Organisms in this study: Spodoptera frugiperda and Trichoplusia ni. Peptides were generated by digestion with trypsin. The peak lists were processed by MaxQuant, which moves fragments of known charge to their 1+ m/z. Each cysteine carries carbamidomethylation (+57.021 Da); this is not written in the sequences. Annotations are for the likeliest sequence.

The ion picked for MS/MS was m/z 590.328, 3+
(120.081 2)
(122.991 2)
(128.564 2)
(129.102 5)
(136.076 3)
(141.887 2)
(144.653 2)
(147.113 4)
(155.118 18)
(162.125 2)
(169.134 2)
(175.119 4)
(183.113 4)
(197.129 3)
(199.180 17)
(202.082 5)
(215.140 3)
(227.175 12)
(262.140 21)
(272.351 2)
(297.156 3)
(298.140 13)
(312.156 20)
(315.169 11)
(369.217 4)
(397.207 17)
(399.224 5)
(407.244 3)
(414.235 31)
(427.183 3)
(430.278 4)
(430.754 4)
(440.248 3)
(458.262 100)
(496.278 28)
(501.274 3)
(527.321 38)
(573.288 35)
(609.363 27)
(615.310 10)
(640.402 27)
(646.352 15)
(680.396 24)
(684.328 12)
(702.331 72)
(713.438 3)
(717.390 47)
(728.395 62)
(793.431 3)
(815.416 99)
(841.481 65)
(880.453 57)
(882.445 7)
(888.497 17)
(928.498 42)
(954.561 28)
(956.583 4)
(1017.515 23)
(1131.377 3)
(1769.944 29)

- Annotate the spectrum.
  {"y1 +K": 147.113, "y2 +D": 262.140, "y4 +PV": 458.262, "y5 +D": 573.288, "y6 +E": 702.331, "y7 +L": 815.416, "y8 +L": 928.498, "b2 +NS": 202.082, "b3 +I": 315.169, "b6 +KN(+0.98)G": 615.310, "b7 +I": 728.395, "b8 +L": 841.481, "b9 +L": 954.561, "y1-H2O": 129.102, "y4-H2O": 440.248, "b3-H2O": 297.156, "b3-NH3": 298.140, "int(PV-CO)": 169.134, "int(PV)": 197.129, "int(IL-CO)": 199.180, "int(IL)": 227.175, "int(DPV)": 312.156, "int(N(+0.98)GIL)": 399.224, "int(IKN(+0.98)G)": 414.235, "int(DPVD)": 427.183}

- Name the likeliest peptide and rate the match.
  NSIKN(+0.98)GILLLEDPVDK
Probability: 0.95
Also possible: none in contention

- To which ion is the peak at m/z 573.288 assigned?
  The peak at m/z 573.288 is the ion y5, which here means the last 5 residues (DPVDK), charge 1+.

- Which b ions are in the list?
  b2, b3, b6, b7, b8 and b9.